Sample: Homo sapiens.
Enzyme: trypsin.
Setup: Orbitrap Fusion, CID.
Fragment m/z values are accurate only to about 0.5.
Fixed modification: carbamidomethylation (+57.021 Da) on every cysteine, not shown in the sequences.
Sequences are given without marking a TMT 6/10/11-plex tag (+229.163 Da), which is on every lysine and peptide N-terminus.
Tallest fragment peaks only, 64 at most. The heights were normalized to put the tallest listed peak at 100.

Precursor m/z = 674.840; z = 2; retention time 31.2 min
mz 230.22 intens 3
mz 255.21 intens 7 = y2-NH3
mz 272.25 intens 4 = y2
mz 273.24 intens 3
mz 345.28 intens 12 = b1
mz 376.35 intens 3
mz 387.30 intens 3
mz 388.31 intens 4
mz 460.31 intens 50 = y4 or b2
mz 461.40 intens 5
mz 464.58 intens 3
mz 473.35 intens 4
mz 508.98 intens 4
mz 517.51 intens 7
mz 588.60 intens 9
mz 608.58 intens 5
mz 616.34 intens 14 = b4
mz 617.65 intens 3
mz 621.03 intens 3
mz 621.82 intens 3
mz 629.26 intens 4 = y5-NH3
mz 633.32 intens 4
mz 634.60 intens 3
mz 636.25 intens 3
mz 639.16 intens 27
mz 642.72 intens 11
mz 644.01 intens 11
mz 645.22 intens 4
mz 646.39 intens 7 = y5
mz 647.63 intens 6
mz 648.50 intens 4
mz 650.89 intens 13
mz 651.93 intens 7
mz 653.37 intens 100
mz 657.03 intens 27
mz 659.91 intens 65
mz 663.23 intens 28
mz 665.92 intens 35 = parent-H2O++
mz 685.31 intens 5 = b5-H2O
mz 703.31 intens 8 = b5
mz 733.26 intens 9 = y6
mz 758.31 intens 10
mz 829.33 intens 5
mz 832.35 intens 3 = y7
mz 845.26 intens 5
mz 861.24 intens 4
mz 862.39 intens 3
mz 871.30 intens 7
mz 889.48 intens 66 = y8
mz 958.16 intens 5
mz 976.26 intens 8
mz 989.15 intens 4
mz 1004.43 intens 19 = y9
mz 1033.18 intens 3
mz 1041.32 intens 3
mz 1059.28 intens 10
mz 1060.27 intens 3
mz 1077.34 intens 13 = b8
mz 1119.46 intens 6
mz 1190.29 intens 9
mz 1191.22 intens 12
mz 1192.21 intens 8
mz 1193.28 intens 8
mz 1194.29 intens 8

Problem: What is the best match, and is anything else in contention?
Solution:
- DDGVSWSTPR - 99%

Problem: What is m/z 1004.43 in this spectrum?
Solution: m/z 1004.43: y9, the last 9 residues (DGVSWSTPR), charge 1+.

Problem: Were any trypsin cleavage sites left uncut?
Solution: None.